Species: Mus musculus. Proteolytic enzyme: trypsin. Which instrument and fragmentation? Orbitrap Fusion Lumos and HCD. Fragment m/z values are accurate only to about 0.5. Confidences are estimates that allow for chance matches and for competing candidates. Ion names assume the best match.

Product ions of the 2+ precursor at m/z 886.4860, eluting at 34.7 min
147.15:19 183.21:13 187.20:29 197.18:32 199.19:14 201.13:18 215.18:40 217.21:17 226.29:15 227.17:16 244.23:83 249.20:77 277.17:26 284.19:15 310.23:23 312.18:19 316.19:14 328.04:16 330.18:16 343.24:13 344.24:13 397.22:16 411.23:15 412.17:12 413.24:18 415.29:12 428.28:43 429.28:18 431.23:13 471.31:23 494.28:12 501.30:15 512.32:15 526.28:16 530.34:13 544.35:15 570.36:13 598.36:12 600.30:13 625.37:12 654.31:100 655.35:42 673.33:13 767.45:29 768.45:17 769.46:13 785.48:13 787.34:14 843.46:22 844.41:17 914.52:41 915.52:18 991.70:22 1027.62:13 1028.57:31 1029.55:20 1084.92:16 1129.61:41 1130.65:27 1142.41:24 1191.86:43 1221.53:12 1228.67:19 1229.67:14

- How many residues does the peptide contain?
  18 amino acid residues.

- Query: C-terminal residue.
  The residue is lysine (K).

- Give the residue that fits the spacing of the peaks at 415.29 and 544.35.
  For a gap of 129.06, the match is glutamate (E), with residue mass 129.04.

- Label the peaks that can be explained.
  147.15	y1 +K
244.23	y2 +P
343.24	y3 +V
471.31	y5 +GA
570.36	y6 +V
673.33	y7 +C
843.46	y9 +GL
1028.57	y11 +GQ
1129.61	y12 +T
1228.67	y13 +V
215.18	b2 +LT
415.29	b4 +LS
544.35	b5 +E
227.17	y2-NH3
197.18	b2-H2O
310.23	b3-H2O
526.28	b5-H2O
625.37	b6-H2O
187.20	a2
397.22	b4-H2O or y4-NH3
1029.55	y11 isotope
1130.65	y12 isotope
1229.67	y13 isotope

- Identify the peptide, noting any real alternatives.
  LTLSEVTGQGLCVGAVPK [very high, 99%]

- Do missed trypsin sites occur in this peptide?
  No missed cleavages.